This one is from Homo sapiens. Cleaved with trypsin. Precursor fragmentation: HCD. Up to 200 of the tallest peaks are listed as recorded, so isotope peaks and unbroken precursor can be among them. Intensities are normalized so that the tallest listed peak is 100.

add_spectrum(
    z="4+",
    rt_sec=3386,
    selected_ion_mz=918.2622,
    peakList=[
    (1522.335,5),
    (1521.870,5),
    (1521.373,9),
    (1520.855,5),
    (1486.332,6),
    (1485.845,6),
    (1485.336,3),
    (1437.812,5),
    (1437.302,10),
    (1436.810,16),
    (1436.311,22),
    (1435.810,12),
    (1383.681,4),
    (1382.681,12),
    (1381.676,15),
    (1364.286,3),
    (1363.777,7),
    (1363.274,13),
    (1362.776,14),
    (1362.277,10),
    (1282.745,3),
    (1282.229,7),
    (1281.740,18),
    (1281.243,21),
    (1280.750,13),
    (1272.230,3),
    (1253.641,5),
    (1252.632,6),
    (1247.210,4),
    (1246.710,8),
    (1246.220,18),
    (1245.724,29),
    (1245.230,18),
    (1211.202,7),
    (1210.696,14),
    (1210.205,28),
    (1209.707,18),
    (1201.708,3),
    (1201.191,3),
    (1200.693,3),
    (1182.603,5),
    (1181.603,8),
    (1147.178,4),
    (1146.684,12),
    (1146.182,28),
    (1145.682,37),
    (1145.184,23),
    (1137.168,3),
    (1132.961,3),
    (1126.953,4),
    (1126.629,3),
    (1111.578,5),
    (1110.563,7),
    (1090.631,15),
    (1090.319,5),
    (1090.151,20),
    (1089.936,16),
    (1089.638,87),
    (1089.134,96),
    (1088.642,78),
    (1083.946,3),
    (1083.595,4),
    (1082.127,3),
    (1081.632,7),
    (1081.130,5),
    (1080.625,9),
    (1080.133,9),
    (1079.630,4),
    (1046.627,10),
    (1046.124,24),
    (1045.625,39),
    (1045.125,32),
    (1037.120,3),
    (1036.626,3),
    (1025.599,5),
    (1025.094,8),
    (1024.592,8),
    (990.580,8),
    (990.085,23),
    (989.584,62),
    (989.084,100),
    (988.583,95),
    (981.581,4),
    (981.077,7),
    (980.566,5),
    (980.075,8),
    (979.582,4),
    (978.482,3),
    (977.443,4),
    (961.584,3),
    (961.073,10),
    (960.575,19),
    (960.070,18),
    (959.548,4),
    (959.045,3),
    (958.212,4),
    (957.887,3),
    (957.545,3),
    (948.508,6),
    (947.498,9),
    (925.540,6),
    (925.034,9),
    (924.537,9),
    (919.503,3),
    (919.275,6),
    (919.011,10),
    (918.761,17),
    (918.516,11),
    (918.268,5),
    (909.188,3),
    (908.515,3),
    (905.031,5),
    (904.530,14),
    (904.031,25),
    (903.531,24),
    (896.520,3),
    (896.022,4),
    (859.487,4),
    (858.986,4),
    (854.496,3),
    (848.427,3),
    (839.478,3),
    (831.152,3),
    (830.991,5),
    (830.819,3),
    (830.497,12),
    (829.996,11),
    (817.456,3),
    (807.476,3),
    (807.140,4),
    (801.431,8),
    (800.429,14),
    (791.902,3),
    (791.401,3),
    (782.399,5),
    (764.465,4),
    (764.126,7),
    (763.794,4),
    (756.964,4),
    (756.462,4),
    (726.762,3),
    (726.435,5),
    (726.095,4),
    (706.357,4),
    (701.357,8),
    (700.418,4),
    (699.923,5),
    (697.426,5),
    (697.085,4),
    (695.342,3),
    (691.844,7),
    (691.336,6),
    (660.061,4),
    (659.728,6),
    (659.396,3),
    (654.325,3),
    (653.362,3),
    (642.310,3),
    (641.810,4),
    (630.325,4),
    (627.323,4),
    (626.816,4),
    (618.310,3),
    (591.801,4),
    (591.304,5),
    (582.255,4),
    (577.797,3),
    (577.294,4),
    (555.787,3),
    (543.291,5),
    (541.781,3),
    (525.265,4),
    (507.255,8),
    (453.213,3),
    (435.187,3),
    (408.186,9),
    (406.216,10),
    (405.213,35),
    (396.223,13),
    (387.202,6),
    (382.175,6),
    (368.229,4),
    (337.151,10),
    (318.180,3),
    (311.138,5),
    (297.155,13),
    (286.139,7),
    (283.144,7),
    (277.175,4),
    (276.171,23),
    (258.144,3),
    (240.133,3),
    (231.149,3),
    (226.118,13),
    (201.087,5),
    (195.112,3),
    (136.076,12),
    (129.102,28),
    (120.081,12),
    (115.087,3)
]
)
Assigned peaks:
699.92 → y11^2
756.46 → y12^2
830.00 → y13^2
903.53 → y14^2
960.07 → y15^2
988.58 → y16^2
659.40 → y16^3
1045.13 → y17^2
697.09 → y17^3
1088.64 → y18^2
726.10 → y18^3
1145.18 → y19^2
763.79 → y19^3
1209.71 → y20^2
1245.23 → y21^2
830.50 → y21^3
1280.75 → y22^2
1362.28 → y23^2
908.52 → y23^3
1435.81 → y24^2
957.55 → y24^3
1485.34 → y25^2
1520.86 → y26^2
276.17 → b2
405.21 → b3
630.33 → b5
701.36 → b6
800.43 → b7
947.50 → b8
1110.56 → b9
555.79 → b9^2
1181.60 → b10
591.30 → b10^2
1252.63 → b11
626.82 → b11^2
1381.68 → b12
691.34 → b12^2
791.40 → b14^2
129.10 → y1-H2O
979.58 → y16-H2O^2
980.08 → y16-NH3^2
1036.63 → y17-NH3^2
1079.63 → y18-H2O^2
1080.13 → y18-NH3^2
1200.69 → y20-H2O^2
1272.23 → y22-NH3^2
387.20 → b3-H2O
618.31 → b11-NH3^2
782.40 → b14-H2O^2
919.50 → a8
918.27 → prec^4
201.09 → internal AE
226.12 → internal PQ
240.13 → internal KE-H2O
258.14 → internal KE
283.14 → internal FY-CO
297.16 → internal PQA
311.14 → internal FY
318.18 → internal AVF
382.18 → internal FYA
396.22 → internal PQAV
435.19 → internal YAAE
453.21 → internal FYAA
543.29 → internal PQAVF
706.36 → internal PQAVFY
120.08 → imm(F)
136.08 → imm(Y)
277.18 → b2+i
406.22 → b3+i
591.80 → b10^2+i
627.32 → b11^2+i
659.73 → y16^3+i
660.06 → y16^3+2i
691.84 → b12^2+i
700.42 → y11^2+i
726.44 → y18^3+i
756.96 → y12^2+i
764.13 → y19^3+i
764.47 → y19^3+2i
791.90 → b14^2+i
801.43 → b7+i
904.03 → y14^2+i
904.53 → y14^2+2i
905.03 → y14^2+3i
918.52 → prec^4+i
918.76 → prec^4+2i
919.01 → prec^4+3i
948.51 → b8+i
957.89 → y24^3+i
960.58 → y15^2+i
961.07 → y15^2+2i
989.08 → y16^2+i
989.58 → y16^2+2i
990.09 → y16^2+3i
1037.12 → y17-NH3^2+i
1045.63 → y17^2+i
1046.12 → y17^2+2i
1046.63 → y17^2+3i
1089.13 → y18^2+i
1089.64 → y18^2+2i
1145.68 → y19^2+i
1146.18 → y19^2+2i
1146.68 → y19^2+3i
1182.60 → b10+i
1201.19 → y20-H2O^2+i
1210.21 → y20^2+i
1245.72 → y21^2+i
1246.22 → y21^2+2i
1253.64 → b11+i
1281.24 → y22^2+i
1281.74 → y22^2+2i
1362.78 → y23^2+i
1363.27 → y23^2+2i
1363.78 → y23^2+3i
1382.68 → b12+i
1383.68 → b12+2i
1436.31 → y24^2+i
1436.81 → y24^2+2i
1437.30 → y24^2+3i
1485.85 → y25^2+i
Leading candidate: FKEPQAVFYAAEISIGLFFLHKRGIIYRDLK (prob. 99%)
Molecular formula: C177H269N43O42
Calculated mass: 3669.0235 Da
Species: Homo sapiens
Observed mass: 3669.020 Da
Order not shown by the fragments: F1-K2, P4-Q5, H21-K31